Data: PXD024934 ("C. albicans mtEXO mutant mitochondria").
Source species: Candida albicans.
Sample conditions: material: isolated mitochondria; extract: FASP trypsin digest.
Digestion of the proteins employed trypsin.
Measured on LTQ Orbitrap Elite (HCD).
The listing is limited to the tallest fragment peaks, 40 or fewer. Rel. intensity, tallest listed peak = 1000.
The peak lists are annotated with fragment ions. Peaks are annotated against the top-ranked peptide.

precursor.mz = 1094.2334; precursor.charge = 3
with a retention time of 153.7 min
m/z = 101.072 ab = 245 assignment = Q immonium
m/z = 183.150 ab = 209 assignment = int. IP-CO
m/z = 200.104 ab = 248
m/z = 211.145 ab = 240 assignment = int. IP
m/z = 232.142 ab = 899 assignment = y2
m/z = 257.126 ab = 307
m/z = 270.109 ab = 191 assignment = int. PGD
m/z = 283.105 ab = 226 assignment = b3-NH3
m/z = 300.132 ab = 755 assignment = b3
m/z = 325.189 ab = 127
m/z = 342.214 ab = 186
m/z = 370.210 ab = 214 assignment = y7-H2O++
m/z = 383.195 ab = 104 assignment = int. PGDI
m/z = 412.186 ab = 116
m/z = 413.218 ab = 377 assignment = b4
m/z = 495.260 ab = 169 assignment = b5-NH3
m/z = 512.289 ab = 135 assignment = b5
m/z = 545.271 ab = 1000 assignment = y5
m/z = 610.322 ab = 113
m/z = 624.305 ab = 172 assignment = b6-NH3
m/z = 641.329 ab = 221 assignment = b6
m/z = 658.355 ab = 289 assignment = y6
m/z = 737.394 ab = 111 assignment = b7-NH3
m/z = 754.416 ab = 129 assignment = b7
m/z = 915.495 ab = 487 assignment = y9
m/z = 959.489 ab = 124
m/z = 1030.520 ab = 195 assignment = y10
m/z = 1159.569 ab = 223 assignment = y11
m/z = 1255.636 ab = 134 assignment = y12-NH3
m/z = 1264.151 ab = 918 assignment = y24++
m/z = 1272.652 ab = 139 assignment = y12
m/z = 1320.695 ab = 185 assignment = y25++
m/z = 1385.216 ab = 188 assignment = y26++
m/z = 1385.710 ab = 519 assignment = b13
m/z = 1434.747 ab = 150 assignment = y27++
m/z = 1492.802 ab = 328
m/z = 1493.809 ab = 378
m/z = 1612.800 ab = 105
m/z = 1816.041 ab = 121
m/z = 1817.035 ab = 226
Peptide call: NGQLVEIPANEVVPGDILQLEDGTVIPTDGR plus a sodium ion in place of a proton (+21.982 Da), site not determined
ID confidence: weak, 40%
Not ruled out: another sequence or form - weak, 60%